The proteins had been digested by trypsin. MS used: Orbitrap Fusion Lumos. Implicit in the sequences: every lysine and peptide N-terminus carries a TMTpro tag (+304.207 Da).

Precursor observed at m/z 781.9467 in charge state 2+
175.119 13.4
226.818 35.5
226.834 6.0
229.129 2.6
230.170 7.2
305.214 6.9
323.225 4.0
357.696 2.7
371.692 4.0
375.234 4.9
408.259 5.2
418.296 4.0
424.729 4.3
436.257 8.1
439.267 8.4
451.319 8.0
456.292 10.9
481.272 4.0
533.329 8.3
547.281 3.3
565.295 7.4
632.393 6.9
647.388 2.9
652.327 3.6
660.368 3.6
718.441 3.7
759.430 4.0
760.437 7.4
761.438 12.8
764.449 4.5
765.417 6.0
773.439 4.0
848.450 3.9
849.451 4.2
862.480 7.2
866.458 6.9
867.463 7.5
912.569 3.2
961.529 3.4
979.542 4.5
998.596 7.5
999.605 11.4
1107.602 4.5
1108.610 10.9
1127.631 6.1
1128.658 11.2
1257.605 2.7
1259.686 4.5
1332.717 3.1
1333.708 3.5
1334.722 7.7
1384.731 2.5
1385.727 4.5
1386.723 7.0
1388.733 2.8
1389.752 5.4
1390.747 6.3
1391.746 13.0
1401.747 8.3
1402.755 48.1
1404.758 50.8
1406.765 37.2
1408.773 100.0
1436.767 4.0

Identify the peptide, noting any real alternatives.
  MESLTLQPIAR (99%)

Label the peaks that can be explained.
175.119 -> y1 | 456.292 -> y4 | 998.596 -> y9 | 1127.631 -> y10 | 436.257 -> b1 | 565.295 -> b2 | 652.327 -> b3 | 765.417 -> b4 | 866.458 -> b5 | 979.542 -> b6 | 1107.602 -> b7 | 229.129 -> y2-NH3 | 439.267 -> y4-NH3 | 547.281 -> b2-H2O | 848.450 -> b5-H2O | 961.529 -> b6-H2O | 408.259 -> a1 | 773.439 -> p-NH3++ | 305.214 -> tag ion | 849.451 -> b5-H2O isotope | 867.463 -> b5 isotope

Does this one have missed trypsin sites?
Count: 0.

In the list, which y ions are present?
y1, y4, y9 and y10.

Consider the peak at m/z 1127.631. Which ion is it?
Peak m/z 1127.631 -> y10: the last 10 residues (ESLTLQPIAR), charge 1+.

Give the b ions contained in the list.
b1, b2, b3, b4, b5, b6 and b7.